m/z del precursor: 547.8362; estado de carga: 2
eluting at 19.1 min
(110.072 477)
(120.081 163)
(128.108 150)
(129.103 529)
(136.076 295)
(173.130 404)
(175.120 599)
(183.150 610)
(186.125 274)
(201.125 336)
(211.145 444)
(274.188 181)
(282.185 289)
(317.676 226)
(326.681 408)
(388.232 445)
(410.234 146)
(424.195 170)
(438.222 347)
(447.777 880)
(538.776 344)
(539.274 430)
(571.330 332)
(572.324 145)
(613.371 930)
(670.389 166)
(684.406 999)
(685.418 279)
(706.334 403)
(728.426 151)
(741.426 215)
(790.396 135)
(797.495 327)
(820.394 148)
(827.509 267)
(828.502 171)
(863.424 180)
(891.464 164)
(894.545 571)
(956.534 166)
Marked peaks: {"613.371": "y6", "684.406": "y7 +A", "797.495": "y8 +L", "894.545": "y9 +P", "447.777": "y9++", "201.125": "b2 +VT", "129.103": "y1-H2O", "186.125": "y2-H2O", "173.130": "a2", "282.185": "int PLA"}
Suggested sequence: VTPLAPLQAGK [0.90]
PTMs: none
Mass error: +7.6 ppm
Explained intensity: 40%
Protein's organism: Acididesulfobacillus acetoxydans
Residues the ladder does not order: V1-T2, P6-K11

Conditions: Source species: Acididesulfobacillus acetoxydans. The sample: strain: DSM 29876; material: cells; medium: anoxic basal medium with glycerol and yeast extract; time: mid-exponential phase; treatment: sulfate as electron acceptor (20 mM sulfate). Protein cleavage by trypsin. Data were collected with HCD fragmentation on Orbitrap Exploris 480.